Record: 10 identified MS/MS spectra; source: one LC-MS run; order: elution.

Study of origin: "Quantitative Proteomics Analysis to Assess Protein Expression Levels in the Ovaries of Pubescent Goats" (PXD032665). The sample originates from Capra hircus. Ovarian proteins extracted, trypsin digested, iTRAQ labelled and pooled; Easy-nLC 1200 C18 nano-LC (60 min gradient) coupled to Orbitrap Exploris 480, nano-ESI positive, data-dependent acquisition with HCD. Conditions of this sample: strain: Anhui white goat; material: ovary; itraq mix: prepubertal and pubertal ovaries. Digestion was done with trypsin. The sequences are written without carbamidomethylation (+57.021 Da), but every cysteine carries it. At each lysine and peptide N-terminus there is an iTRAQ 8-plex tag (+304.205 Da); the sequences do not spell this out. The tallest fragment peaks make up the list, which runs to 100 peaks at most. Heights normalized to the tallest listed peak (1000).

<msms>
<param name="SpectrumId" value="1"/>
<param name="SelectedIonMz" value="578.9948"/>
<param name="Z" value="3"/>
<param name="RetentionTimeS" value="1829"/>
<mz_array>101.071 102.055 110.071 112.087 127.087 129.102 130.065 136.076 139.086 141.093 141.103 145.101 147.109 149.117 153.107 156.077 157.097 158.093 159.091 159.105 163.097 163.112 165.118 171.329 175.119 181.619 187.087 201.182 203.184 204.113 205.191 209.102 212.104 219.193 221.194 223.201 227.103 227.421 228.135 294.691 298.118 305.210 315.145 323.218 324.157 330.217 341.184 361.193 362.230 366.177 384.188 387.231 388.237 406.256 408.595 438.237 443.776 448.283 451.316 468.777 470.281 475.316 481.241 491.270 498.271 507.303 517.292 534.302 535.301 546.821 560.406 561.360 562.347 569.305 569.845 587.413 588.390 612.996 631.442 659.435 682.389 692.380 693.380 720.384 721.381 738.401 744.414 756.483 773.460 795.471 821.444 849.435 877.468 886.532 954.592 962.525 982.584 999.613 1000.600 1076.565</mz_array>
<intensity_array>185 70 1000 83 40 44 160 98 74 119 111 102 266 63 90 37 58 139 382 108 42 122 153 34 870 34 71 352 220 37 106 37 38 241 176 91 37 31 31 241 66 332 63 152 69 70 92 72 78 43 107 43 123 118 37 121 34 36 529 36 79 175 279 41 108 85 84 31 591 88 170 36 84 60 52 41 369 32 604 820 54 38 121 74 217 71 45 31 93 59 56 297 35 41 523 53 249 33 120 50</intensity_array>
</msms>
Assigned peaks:
ion	m/z
y1	451.316
y2(2+)	294.691
y3(2+)	330.217
y4	773.460
y4(2+)	387.231
y5	886.532
y5(2+)	443.776
b1	406.256
b2	535.301
b3	721.381
b4	849.435
b5	962.525
b6	1076.565
b2-H2O	517.292
a2	507.303
a3	693.380
a4	821.444
immonium Q	101.071
immonium E	102.055
immonium H	110.071
immonium W	159.091
tag ion	305.210
Suggested sequence: TEWQLNAHK, very strong, 99%
Chemical formula: C64[13C]14H123N21[15N]2O21
Mass error: -2.8 ppm
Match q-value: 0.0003
Precursor neutral mass: 1733.963 Da

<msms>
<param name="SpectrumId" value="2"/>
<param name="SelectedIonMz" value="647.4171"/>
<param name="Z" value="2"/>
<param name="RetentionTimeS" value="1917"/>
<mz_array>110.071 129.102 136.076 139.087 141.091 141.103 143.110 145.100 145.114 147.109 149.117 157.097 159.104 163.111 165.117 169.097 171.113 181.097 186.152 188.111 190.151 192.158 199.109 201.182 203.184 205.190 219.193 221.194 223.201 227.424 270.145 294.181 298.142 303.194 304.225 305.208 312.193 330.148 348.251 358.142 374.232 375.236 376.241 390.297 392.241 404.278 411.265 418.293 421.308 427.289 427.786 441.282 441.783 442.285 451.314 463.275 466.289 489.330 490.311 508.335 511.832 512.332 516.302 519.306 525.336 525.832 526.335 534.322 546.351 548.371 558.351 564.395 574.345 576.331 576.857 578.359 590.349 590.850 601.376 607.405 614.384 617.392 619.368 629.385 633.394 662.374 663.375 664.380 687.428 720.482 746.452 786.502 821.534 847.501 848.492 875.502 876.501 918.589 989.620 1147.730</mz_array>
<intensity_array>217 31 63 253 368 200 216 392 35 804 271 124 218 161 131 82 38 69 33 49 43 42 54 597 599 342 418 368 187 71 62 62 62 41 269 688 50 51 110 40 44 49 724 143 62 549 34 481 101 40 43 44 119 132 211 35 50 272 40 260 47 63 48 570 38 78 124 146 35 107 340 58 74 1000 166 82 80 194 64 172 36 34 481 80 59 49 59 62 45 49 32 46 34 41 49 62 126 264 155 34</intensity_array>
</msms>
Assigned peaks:
ion	m/z
y1	451.314
y2	508.335
y3	607.405
y4	720.482
y5	821.534
y6	918.589
b3	574.345
b4	687.428
b5	786.502
a1	348.251
a3	546.351
tag ion	305.208
Suggested sequence: APTIVGK, strong, 90%
Chemical formula: C45[13C]14H104N14[15N]2O15
Mass error: -6.3 ppm
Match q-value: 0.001
Protein match: Dolichyl-diphosphooligosaccharide--protein glycosyltransferase 48 kDa subunit (DDOST, A0A8C2QYS7)
Protein positions: 207-213
Precursor neutral mass: 1292.820 Da

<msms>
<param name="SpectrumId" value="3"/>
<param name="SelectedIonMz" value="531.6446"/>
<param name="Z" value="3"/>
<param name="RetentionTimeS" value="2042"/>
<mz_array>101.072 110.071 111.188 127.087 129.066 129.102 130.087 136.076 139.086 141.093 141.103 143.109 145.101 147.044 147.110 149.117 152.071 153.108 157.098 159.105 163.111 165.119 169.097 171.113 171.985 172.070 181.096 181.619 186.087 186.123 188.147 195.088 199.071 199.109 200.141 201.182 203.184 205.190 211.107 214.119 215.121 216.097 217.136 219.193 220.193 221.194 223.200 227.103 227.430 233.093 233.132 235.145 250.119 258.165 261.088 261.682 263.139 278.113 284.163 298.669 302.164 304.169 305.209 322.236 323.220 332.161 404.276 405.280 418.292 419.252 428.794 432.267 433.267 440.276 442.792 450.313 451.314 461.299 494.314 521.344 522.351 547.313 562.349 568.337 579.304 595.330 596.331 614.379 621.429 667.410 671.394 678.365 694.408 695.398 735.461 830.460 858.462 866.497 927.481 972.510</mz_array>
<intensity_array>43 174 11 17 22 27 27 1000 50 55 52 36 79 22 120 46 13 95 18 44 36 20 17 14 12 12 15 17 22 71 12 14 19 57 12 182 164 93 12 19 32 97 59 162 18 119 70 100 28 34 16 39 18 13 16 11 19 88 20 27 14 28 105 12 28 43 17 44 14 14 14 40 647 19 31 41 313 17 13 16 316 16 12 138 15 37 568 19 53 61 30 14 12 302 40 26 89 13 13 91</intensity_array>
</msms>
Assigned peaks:
ion	m/z
y1	451.314
y2	522.351
y2(2+)	261.682
y3	621.429
y4	735.461
b1	433.267
b2	596.331
b3	695.398
b4	858.462
b5	972.510
b2-NH3	579.304
b3-NH3	678.365
a1	405.280
a2	568.337
a3	667.410
a4	830.460
internal VA	171.113
internal NV-CO	186.123
internal NV	214.119
internal YN-CO	250.119
internal YV	263.139
internal YN	278.113
immonium Q	101.072
immonium Y	136.076
tag ion	305.209
Suggested sequence: QYVYNVAK, very strong, 99%
Chemical formula: C60[13C]14H117N17[15N]2O19
Mass error: -4.0 ppm
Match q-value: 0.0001
Protein match: Isovaleryl-CoA dehydrogenase, mitochondrial (IVD, A0A8C2SI76)
Protein positions: 383-390
Precursor neutral mass: 1591.912 Da

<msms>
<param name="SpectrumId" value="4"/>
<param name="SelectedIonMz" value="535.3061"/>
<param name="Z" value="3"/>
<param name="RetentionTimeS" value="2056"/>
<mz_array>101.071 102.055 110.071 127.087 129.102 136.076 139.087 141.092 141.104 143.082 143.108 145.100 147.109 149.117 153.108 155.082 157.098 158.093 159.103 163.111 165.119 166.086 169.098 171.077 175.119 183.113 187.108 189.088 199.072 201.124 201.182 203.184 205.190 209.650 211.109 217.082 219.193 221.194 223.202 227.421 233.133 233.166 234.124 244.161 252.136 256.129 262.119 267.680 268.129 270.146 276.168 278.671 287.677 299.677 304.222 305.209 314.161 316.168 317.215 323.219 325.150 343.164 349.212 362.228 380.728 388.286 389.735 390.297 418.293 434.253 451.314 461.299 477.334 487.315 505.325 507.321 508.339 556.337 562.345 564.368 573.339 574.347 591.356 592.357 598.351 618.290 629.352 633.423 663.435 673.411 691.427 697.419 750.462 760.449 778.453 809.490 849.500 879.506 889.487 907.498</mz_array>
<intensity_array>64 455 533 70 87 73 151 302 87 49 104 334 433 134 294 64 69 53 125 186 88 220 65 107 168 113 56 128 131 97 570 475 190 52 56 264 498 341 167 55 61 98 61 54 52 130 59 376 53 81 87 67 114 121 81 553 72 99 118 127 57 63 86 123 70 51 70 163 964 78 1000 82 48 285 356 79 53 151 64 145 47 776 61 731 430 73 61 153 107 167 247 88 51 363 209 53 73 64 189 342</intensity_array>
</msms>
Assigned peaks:
ion	m/z
y1	451.314
y2	598.351
y2(2+)	299.677
y3	697.419
y3(2+)	349.212
b1	418.293
b2	505.325
b3	592.357
b4	691.427
b5	778.453
b6	907.498
y2-CH4SO(2+)	267.680
y3-CH4SO	633.423
y3-CH4SO(2+)	317.215
b2-H2O	487.315
b3-H2O	574.347
b4-H2O	673.411
b5-H2O	760.449
b6-H2O	889.487
a1	390.297
a2	477.334
a3	564.368
a5	750.462
a6	879.506
immonium E	102.055
tag ion	305.209
Suggested sequence: ISSVSEVM[+15.9949]K, very strong, 99%
Chemical formula: C55[13C]14H122N16[15N]2O22S
Mass error: -9.2 ppm
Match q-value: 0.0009
Precursor neutral mass: 1602.896 Da

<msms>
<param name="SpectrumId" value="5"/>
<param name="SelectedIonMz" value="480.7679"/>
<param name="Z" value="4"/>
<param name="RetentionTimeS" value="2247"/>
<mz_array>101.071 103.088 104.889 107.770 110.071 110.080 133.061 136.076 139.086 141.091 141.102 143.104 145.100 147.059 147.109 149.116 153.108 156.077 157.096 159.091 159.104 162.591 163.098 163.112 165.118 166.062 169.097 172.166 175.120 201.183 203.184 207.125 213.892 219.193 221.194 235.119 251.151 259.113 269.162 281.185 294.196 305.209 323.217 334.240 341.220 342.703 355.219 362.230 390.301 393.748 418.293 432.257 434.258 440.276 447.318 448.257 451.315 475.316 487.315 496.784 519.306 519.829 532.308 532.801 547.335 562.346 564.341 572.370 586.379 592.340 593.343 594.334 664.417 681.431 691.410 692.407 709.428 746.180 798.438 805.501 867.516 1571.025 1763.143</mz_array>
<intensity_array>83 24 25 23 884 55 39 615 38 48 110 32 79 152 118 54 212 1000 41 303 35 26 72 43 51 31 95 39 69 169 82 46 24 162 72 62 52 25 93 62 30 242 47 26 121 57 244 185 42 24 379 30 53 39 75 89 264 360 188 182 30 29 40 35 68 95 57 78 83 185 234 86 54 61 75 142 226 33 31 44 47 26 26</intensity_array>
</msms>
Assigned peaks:
ion	m/z
y1	451.315
b1	362.230
b2	475.316
b3	572.370
b4	709.428
b4(2+)	355.219
b5(2+)	448.257
b6(2+)	496.784
b7(2+)	532.308
y2-NH3	562.346
b4-H2O	691.410
a1	334.240
a2	447.318
a4	681.431
immonium Q	101.071
immonium H	110.071
immonium Y	136.076
immonium W	159.091
tag ion	305.209
Suggested sequence: GLPHWPAYDQK, very strong, 99%
Chemical formula: C76[13C]14H134N22[15N]2O22
Mass error: -4.7 ppm
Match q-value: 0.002
Precursor neutral mass: 1919.042 Da

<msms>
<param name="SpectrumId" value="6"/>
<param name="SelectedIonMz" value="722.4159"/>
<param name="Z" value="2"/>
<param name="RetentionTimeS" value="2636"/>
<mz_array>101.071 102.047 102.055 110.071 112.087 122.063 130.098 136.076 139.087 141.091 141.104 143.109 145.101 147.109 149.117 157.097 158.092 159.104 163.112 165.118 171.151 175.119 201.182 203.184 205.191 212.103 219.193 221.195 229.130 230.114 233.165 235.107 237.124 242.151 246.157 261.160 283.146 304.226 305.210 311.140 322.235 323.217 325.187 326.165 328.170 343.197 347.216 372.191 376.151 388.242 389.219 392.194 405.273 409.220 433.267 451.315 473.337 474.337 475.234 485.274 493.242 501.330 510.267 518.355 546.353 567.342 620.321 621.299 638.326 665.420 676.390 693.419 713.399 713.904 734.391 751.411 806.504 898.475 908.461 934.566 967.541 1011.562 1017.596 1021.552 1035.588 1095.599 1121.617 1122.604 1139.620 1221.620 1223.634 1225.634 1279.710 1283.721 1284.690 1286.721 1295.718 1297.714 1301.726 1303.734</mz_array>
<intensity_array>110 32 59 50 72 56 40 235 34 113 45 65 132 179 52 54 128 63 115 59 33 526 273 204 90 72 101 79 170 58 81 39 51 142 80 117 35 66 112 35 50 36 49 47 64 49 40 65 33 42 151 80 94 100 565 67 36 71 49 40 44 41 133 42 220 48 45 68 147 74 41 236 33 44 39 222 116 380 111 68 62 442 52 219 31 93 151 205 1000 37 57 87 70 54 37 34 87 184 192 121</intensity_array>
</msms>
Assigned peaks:
ion	m/z
y1	175.119
y2	246.157
y3	409.220
y4	510.267
y5	638.326
y6	751.411
y7	898.475
y8	1011.562
b1	433.267
b2	546.353
b3	693.419
b4	806.504
b5	934.566
y1-NH3	158.092
y2-NH3	229.130
y3-NH3	392.194
y4-NH3	493.242
y5-H2O	620.321
y5-NH3	621.299
y6-NH3	734.391
b3-NH3	676.390
b6-H2O	1017.596
a1	405.273
a2	518.355
a3	665.420
precursor-NH3(2+)	713.904
internal LQT-H2O	325.187
internal LQT	343.197
internal FLQ	389.219
immonium Q	101.071
immonium R-NH3	112.087
immonium Y	136.076
tag ion	305.210
Suggested sequence: QLFLQTYAR, very strong, 99%
Chemical formula: C60[13C]7H106N17[15N]O17
Mass error: -1.1 ppm
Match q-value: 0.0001
Precursor neutral mass: 1442.817 Da

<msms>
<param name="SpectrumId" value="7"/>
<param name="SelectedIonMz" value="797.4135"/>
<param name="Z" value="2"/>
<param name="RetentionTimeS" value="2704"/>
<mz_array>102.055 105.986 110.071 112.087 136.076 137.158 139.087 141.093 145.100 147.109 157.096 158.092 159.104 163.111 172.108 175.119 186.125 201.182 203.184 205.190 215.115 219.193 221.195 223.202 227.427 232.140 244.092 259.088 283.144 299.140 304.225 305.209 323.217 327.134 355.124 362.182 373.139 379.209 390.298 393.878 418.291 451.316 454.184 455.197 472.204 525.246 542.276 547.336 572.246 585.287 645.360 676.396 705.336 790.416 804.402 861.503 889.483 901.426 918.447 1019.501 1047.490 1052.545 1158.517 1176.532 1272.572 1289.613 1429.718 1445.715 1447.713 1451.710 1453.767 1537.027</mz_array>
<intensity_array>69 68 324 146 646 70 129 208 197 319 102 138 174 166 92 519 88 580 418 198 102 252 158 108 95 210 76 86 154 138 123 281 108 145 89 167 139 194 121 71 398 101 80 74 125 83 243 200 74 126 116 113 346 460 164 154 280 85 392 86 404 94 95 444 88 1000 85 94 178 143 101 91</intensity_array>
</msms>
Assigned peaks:
ion	m/z
y1	175.119
y2	232.140
y3	379.209
y4	542.276
y5	705.336
y6	804.402
y7	918.447
y8	1047.490
y9	1176.532
b1	418.291
b2	547.336
b4	790.416
b5	889.483
b6	1052.545
y1-NH3	158.092
y2-NH3	215.115
y3-NH3	362.182
y4-NH3	525.246
y7-NH3	901.426
y9-H2O	1158.517
a1	390.298
a5	861.503
internal EN	244.092
internal YY-CO	299.140
internal YY	327.134
internal EENV	472.204
immonium E	102.055
immonium R-NH3	112.087
immonium Y	136.076
Suggested sequence: LEENVYYFGR, very strong, 99%
Chemical formula: C67[13C]7H108N17[15N]O21
Mass error: -1.1 ppm
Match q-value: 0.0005
Precursor neutral mass: 1592.812 Da

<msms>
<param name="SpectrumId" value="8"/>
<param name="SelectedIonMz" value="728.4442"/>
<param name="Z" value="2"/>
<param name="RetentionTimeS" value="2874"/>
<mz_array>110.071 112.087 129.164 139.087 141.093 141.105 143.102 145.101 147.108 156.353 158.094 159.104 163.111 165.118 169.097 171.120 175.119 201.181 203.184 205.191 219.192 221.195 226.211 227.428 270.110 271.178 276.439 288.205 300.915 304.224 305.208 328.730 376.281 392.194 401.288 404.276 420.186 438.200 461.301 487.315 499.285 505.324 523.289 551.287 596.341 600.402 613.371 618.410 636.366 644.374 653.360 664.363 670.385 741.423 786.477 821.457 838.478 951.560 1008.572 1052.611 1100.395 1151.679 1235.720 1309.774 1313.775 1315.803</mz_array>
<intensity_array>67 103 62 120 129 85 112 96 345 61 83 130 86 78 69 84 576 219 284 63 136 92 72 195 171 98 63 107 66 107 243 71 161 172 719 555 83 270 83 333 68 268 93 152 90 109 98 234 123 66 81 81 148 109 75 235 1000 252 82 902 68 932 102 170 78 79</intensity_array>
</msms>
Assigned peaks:
ion	m/z
y1	175.119
y2	288.205
y3	401.288
y5	613.371
y6	670.385
y7	741.423
y8	838.478
y9	951.560
y10	1052.611
b1	404.276
b2	505.324
b3	618.410
y1-NH3	158.094
y2-NH3	271.178
y4-NH3	499.285
y5-NH3	596.341
y6-NH3	653.360
y8-NH3	821.457
b2-H2O	487.315
b3-H2O	600.402
a1	376.281
internal PA	169.097
internal GPD	270.110
internal PAGPD	438.200
immonium R-NH3	112.087
Suggested sequence: VTLPAGPDILR, very strong, 99%
Chemical formula: C59[13C]7H114N17[15N]O18
Mass error: -1.7 ppm
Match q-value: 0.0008
Precursor neutral mass: 1454.874 Da

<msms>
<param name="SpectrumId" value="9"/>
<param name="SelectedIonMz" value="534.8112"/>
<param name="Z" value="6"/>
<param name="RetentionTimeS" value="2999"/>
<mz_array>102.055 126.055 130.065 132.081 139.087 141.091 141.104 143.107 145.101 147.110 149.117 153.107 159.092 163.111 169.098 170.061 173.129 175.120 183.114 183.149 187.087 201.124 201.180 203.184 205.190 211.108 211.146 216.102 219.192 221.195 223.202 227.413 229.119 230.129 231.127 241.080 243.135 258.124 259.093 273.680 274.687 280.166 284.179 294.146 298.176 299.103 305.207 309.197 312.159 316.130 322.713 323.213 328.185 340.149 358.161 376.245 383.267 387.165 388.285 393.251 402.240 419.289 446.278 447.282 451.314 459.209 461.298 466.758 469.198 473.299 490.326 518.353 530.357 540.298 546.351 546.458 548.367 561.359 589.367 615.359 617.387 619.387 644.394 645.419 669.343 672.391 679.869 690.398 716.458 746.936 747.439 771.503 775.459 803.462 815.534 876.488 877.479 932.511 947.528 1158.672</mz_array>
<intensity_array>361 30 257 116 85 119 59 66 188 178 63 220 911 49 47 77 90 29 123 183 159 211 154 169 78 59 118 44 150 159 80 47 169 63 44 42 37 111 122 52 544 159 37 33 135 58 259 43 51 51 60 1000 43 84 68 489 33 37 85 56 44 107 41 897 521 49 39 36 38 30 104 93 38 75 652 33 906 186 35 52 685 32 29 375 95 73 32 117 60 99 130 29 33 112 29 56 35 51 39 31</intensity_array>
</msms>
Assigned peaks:
ion	m/z
y1	451.314
y2	548.367
y2(2+)	274.687
y3	645.419
y3(2+)	323.213
y4	716.458
b1	376.245
b2	447.282
b3	546.351
b4	617.387
b5	803.462
b6	932.511
b9(2+)	746.936
y2-H2O	530.357
a2	419.289
a3	518.353
internal LS	201.124
internal EV-H2O	211.108
internal EV	229.119
internal PLS-H2O	280.166
internal PLS	298.176
internal VEV	328.185
internal EEV-H2O	340.149
internal EEV	358.161
internal AWE	387.165
internal SIEE	459.209
internal GK	490.326
internal PLSIE	540.298
internal AGK	561.359
internal PLSIEE	669.343
immonium E	102.055
immonium W	159.092
b9(2+)+i	747.439
Suggested sequence: AAVAWEAGKPLSIEEVEVAPPK, very strong, 99%
Chemical formula: C126[13C]21H239N34[15N]3O41
Mass error: -4.2 ppm
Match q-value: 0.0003
Precursor neutral mass: 3202.824 Da

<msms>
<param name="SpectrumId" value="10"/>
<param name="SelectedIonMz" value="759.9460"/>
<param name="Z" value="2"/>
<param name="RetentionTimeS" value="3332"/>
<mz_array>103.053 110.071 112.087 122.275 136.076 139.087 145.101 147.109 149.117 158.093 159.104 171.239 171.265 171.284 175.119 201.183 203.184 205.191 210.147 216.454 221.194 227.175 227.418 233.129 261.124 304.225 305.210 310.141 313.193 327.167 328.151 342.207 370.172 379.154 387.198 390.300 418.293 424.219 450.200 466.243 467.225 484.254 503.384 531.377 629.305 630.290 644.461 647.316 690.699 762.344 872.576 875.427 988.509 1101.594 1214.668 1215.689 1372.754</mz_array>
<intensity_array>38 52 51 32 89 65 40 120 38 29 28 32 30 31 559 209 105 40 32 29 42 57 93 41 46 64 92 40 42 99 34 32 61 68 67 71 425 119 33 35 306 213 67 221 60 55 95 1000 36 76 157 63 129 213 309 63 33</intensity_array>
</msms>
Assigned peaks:
ion	m/z
y1	175.119
y3	387.198
y4	484.254
y5	647.316
y6	762.344
y7	875.427
y8	988.509
y9	1101.594
b1	418.293
b2	531.377
b3	644.461
b5	872.576
y1-NH3	158.093
y3-NH3	370.172
y4-H2O	466.243
y4-NH3	467.225
y5-H2O	629.305
y5-NH3	630.290
a1	390.300
a2	503.384
internal LL	227.175
internal YP-CO	233.129
internal YP	261.124
internal PPD	310.141
immonium R-NH3	112.087
immonium Y	136.076
tag ion	305.210
Suggested sequence: LLLLDYPPDR, very strong, 99%
Chemical formula: C64[13C]7H115N16[15N]O19
Mass error: +0.9 ppm
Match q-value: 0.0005
Precursor neutral mass: 1517.877 Da